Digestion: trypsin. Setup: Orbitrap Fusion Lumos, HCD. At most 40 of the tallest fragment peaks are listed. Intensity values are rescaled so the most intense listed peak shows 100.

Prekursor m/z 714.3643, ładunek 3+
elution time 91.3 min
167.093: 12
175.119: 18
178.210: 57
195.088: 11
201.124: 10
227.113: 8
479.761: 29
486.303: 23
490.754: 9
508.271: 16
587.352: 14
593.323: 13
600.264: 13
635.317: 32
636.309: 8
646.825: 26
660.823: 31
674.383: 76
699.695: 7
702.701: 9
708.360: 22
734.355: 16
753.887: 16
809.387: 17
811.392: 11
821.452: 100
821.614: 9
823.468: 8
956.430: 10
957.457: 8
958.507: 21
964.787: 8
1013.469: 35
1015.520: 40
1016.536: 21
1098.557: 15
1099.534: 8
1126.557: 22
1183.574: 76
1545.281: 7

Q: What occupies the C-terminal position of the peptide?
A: Arginine (R).

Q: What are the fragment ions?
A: 175.119 (y1 +R); 486.303 (y4 +PLT); 587.352 (y5 +T); 674.383 (y6 +S); 821.452 (y7 +F); 958.507 (y8 +H); 479.761 (y8²⁺); 1015.520 (y9 +G); 508.271 (y9²⁺); 593.323 (y11²⁺ +GL); 753.887 (y14²⁺ +SSF); 811.392 (y15²⁺ +D); 635.317 (b5); 809.387 (b7 +SS); 1013.469 (b9 +FG); 1126.557 (b10 +L); 1183.574 (b11 +G); 660.823 (b12²⁺ +H); 734.355 (b13²⁺ +F); 227.113 (b2-NH3); 1098.557 (a10); 708.360 (precursor-H2O³⁺); 167.093 (internal GH-CO); 195.088 (internal GH)

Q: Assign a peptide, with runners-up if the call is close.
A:
- SRYIDSSFGLGHFSTPLTR [confident]

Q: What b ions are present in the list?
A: b5, b7, b9, b10, b11, b12 and b13.

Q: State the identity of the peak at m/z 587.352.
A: m/z 587.352 is assigned as y5, that is, the last 5 residues (TPLTR), charge 1+.

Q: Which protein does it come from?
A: Amine oxidase (AOC3, A0A1D5RHN2), residues 392 to 410 (shared; other genes: 1).

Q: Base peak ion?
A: m/z 821.452 represents y7, namely the last 7 residues (FSTPLTR), charge 1+.